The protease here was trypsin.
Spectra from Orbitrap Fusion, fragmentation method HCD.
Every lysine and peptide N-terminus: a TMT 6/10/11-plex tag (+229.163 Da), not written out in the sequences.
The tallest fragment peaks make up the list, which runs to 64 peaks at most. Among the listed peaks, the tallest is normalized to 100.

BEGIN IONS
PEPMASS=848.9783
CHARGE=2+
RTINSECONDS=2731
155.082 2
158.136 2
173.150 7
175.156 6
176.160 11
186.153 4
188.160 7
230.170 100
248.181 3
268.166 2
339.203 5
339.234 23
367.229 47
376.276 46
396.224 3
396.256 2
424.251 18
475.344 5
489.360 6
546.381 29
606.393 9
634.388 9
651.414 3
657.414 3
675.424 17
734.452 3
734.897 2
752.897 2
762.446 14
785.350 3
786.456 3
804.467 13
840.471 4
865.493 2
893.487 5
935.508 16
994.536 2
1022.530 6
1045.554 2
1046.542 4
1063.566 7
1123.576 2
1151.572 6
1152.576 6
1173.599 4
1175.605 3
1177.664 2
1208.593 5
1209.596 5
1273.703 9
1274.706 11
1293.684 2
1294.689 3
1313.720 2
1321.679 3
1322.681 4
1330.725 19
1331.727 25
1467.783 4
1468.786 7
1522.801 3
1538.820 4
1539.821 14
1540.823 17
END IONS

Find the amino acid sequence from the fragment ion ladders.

Converting the precursor at m/z 848.9783 (2+) to neutral mass gives 1695.942 Da.

y fragments, read from the C-terminus, starting with one water and one proton (19.018):
y1 376.276: +357.258 = K(+229.16)
y2 489.360: +113.084 = L/I
y3 546.381: +57.021 = G
y4 675.424: +129.043 = E
y5 804.467: +129.043 = E
y6 935.508: +131.041 = M
y7 1063.566: +128.058 = Q
y9 1273.703: +210.137 = perhaps L/I + P (order unknown)
y10 1330.725: +57.022 = G
Remainder from the last y ion to MH+: 366.22 = H with the terminal +229.16

For the b series, read from the N-terminus and start from a proton (1.007):
b1 367.229: +366.222 = H with the terminal +229.16
b2 424.251: +57.022 = G
b4 634.388: +210.137 = perhaps L/I + P (order unknown)
b5 762.446: +128.058 = Q
b6 893.487: +131.041 = M
b7 1022.530: +129.043 = E
b8 1151.572: +129.042 = E
b9 1208.593: +57.021 = G
b10 1321.679: +113.086 = L/I
From the end of the b ladder to the whole peptide (MH+, less water): 357.26 = K(+229.16)

The steps fix HG<gap 210.137>QMEEGLK, where a mass stands for residues that they leave open. L stands for leucine or isoleucine, which have the same mass.

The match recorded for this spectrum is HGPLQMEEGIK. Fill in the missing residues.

Gap 210.137 -> PL (210.137)
The whole peptide comes to 1695.938 Da, against 1695.942 measured.

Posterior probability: 0.99
Fragment annotation: 376.276 (y1 +K); 489.360 (y2 +I); 546.381 (y3 +G); 675.424 (y4 +E); 804.467 (y5 +E); 935.508 (y6 +M); 1063.566 (y7 +Q); 1273.703 (y9 +PL); 1330.725 (y10 +G); 367.229 (b1 +H); 424.251 (b2 +G); 634.388 (b4 +PL); 762.446 (b5 +Q); 893.487 (b6 +M); 1022.530 (b7 +E); 1151.572 (b8 +E); 1208.593 (b9 +G); 1321.679 (b10 +I); 657.414 (y4-H2O); 786.456 (y5-H2O); 1045.554 (y7-H2O); 1046.542 (y7-NH3); 339.234 (a1); 396.256 (a2); 606.393 (a4); 734.452 (a5); 865.493 (a6); 994.536 (a7); 1123.576 (a8); 1293.684 (a10); 840.471 (p-NH3++); 155.082 (int(GP)); 268.166 (int(GPL)); 339.203 (int(PLQ)); 396.224 (int(GPLQ)); 230.170 (whole tag); 1152.576 (b8 iso1); 1209.596 (b9 iso1); 1274.706 (y9 iso1); 1294.689 (a10 iso1); 1322.681 (b10 iso1); 1331.727 (y10 iso1)